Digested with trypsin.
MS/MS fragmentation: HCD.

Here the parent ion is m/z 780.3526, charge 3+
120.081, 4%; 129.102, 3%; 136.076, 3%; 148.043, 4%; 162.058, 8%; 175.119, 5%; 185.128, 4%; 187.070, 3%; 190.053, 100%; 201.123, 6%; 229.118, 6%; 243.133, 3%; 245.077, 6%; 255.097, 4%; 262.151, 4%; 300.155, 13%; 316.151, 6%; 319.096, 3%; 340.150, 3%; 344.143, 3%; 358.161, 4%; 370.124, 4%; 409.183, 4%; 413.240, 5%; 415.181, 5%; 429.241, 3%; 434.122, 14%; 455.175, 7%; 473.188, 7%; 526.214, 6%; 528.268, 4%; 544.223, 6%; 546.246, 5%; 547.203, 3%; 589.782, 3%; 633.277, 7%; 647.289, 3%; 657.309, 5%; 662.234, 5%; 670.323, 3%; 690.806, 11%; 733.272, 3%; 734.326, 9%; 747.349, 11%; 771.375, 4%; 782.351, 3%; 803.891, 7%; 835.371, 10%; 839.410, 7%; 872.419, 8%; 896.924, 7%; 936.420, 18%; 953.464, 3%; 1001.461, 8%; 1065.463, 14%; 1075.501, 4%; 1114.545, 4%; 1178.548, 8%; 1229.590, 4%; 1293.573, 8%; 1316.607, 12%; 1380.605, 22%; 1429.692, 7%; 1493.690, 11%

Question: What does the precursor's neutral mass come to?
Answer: 2338.036 Da; that is (m/z − 1.00728) times 3.

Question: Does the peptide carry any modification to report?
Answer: Affirmative: acetylation on the N-terminus, oxidation on M1 and oxidation on M18.

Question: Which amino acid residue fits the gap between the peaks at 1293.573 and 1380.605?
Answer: Observed difference: 87.032. Matching residue: serine (S). Residue mass: 87.032.

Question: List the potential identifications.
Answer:
- [+42.0106]-M[+15.9949]EDLDALLSDLETTTSHM[+15.9949]SR (firm, 99%)

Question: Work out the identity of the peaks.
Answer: 190.053 (b1) | 1380.605 (y12) | 936.420 (y8) | 434.122 (b3) | 1065.463 (y9) | 300.155 (internal-LDA) | 1316.607 (y12-64) | 747.349 (y13(2+)) | 1493.690 (y13) | 690.806 (y12(2+)) | 835.371 (y7) | 734.326 (y6) | 1293.573 (y11) | 1001.461 (y9-64) | 1178.548 (y10) | 162.058 (a1) | 872.419 (y8-64) | 633.277 (y5) | 896.924 (y16(2+)) | 473.188 (internal-EDLD) | 839.410 (y15(2+)) | 1429.692 (y13-64) | 803.891 (y14(2+)) | 245.077 (internal-ED) | 201.123 (internal-LS) | 316.151 (internal-LSD) | 229.118 (internal-DL) | 415.181 (internal-DLDA) | 546.246 (y4) | 413.240 (internal-LDAL) | 175.119 (y1) | 662.234 (b5) | 771.375 (y7-64) | 1114.545 (y10-64) | 255.097 (b2-64) | 1075.501 (y19(2+)) | 409.183 (y3) | 358.161 (internal-EDL) | 370.124 (b3-64) | 262.151 (y2) | 185.128 (internal-AL) | 547.203 (b4) | 187.070 (internal-DA) | 733.272 (b6) | 344.143 (internal-DLD) | 319.096 (b2) | 953.464 (y17(2+)) | 670.323 (y6-64) | 243.133 (internal-LE) | 647.289 (y11(2+)) | 340.150 (internal-EDL-18) | 589.782 (y10(2+)) | 782.351 (b7-64)

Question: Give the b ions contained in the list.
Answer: b1, b2, b3, b4, b5 and b6.

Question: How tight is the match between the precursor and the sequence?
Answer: Theoretical m/z = 780.3508, thus error = +2.4 ppm.